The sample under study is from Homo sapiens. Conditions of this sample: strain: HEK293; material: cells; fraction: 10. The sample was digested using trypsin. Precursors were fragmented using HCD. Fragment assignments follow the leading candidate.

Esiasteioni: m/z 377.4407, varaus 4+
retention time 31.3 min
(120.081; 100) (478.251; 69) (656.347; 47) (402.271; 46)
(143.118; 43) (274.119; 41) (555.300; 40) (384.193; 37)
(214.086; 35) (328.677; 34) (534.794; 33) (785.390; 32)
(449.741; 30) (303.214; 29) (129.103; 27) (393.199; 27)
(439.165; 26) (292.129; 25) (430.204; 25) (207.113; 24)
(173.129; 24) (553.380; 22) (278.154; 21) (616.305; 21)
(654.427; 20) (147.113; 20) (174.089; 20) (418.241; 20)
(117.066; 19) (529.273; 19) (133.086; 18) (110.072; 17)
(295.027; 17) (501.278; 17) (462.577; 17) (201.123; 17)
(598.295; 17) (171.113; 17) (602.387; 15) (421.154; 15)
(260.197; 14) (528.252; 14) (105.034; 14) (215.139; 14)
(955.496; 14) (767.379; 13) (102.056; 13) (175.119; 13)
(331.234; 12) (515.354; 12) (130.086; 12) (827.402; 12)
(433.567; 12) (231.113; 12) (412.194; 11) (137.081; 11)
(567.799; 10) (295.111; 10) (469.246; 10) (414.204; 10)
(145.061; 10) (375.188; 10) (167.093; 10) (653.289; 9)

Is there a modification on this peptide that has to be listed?
Yes, this peptide carries oxidation on M4.

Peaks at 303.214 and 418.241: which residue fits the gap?
Observed difference: 115.027. Matching residue: aspartate (D). Residue mass: 115.027.

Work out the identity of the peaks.
147.113 [y1 +K], 303.214 [y2 +R], 418.241 [y3 +D], 555.300 [y4 +H], 278.154 [y4(2+)], 656.347 [y5 +T], 328.677 [y5(2+)], 785.390 [y6 +E], 393.199 [y6(2+)], 449.741 [y7(2+) +L], 955.496 [y8 +G], 478.251 [y8(2+)], 534.794 [y9(2+) +L], 145.061 [b2 +GS], 292.129 [b3 +F], 439.165 [b4 +M(ox)], 129.103 [y1-H2O], 130.086 [y1-NH3], 767.379 [y6-H2O], 384.193 [y6-H2O(2+)], 469.246 [y8-H2O(2+)], 274.119 [b3-H2O], 421.154 [b4-H2O], 117.066 [a2], 143.118 [int(LG-CO)], 171.113 [int(LG)], 295.111 [int(FM(ox))], 102.056 [Imm-E], 110.072 [Imm-H], 120.081 [Imm-F]

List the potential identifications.
GSFM(ox)LGLETHDRK (99%)

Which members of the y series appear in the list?
y1, y2, y3, y4, y5, y6, y7, y8 and y9.

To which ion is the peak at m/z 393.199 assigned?
Peak at m/z 393.199, assigned y6(2+): the last 6 residues (ETHDRK), charge 2+.

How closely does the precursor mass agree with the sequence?
Calculated m/z 377.4397 implies an error of +2.7 ppm.